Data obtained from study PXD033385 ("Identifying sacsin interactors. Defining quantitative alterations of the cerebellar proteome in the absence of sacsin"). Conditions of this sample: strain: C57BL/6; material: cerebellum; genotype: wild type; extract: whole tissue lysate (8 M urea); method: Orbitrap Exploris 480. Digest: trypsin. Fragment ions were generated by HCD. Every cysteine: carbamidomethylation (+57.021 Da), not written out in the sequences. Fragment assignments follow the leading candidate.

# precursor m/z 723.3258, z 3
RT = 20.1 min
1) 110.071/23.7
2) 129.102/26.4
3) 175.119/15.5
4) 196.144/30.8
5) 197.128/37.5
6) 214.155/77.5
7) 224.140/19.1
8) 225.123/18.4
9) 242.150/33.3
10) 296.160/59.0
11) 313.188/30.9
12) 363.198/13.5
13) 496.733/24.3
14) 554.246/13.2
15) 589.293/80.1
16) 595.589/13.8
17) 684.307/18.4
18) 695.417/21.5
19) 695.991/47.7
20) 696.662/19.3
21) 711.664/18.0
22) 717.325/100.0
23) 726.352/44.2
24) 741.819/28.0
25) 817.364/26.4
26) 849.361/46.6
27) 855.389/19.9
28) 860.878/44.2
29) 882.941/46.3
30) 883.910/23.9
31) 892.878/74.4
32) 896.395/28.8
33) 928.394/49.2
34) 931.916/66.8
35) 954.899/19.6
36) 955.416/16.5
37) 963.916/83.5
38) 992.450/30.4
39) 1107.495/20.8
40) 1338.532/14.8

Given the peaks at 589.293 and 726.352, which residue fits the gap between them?
The two peaks differ by 137.059; this matches histidine (H), residue mass 137.059.

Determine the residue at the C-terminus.
Arginine, i.e. R.

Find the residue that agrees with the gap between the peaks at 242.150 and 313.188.
The gap equals 71.038 and corresponds to alanine (A), which has a residue mass of 71.037.

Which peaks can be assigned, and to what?
y1 +R = 175.12, y3 +ST = 363.20, y5 +PE = 589.29, y6 +H = 726.35, y7 +E = 855.39, y8 +H = 992.45, y8^2 = 496.73, y9 +D = 1107.50, y9^2 = 554.25, y11^2 +M(+15.99)I = 684.31, y12^2 +D = 741.82, y14^2 +SQ = 849.36, y15^2 +S = 892.88, y16^2 +A = 928.39, y17^2 +A = 963.92, b2 +QL = 242.15, b3 +A = 313.19, y14-64^2 = 817.36, y15-64^2 = 860.88, y16-64^2 = 896.40, y17-64^2 = 931.92, y17-18^2 = 954.90, y17-17^2 = 955.42, b2-18 = 224.14, b2-17 = 225.12, b3-17 = 296.16, a2 = 214.16, prec-18^3 = 717.33, Imm-H = 110.07

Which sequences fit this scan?
QLAASSQDM(+15.99)IDHEHPESTR
Probability: 99%

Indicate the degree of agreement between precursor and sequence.
With a calculated m/z of 723.3273, the error comes to -2.0 ppm.

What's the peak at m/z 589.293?
m/z 589.293 = y5; the last 5 residues (PESTR), charge 1+.